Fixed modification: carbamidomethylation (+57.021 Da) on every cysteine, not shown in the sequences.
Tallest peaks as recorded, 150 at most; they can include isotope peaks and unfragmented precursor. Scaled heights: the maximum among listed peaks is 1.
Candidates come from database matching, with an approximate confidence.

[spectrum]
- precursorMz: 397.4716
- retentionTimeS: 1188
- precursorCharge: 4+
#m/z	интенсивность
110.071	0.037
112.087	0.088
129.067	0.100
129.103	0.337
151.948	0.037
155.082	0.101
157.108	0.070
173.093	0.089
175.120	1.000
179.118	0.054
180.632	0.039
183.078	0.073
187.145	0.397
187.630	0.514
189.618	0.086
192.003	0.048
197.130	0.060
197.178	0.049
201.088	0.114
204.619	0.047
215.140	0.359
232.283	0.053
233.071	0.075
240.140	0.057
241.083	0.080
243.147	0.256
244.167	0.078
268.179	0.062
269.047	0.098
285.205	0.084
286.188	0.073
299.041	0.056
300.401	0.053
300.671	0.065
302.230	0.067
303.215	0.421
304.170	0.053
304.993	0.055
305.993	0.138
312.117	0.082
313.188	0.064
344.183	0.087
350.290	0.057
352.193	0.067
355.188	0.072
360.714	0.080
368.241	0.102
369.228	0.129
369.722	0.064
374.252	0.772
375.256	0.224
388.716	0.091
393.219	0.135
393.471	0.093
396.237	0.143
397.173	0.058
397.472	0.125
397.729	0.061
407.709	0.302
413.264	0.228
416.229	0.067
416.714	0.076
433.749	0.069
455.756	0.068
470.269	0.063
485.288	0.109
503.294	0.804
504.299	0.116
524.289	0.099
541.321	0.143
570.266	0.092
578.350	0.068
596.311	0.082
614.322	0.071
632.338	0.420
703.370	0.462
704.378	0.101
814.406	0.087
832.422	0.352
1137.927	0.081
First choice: RKQQTLEAEEAKR (secure)
Formula: C65H115N23O23
Monoisotopic mass: 1585.8536 Da
Precursor mass error: +2.3 ppm
Matched intensity: 73%
Residues the ladder does not order: R1-K2, T5-L6
Peak labels:
175.120,y(1)
303.215,y(2)
374.252,y(3)
187.630,y(3)^2
503.294,y(4)
632.338,y(5)
703.370,y(6)
352.193,y(6)^2
832.422,y(7)
416.714,y(7)^2
285.205,b(2)
413.264,b(3)
541.321,b(4)
157.108,y(1)-H2O
286.188,y(2)-NH3
179.118,y(3)-NH3^2
485.288,y(4)-H2O
243.147,y(4)-H2O^2
614.322,y(5)-H2O
814.406,y(7)-H2O
407.709,y(7)-H2O^2
268.179,b(2)-NH3
369.228,b(6)-H2O^2
369.722,b(6)-NH3^2
433.749,b(7)-H2O^2
393.219,precursor-NH3^4
397.472,precursor^4
173.093,int EA-CO
183.078,int EA-H2O
187.145,int TL-CO
197.130,int TL-H2O
201.088,int EA
215.140,int TL
344.183,int TLE
112.087,Imm-R-NH3
375.256,y(3)+i
393.471,precursor-NH3^4+i
504.299,y(4)+i
704.378,y(6)+i

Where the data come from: Taxon: Homo sapiens. The digest was prepared with trypsin. The data were collected using HCD fragmentation.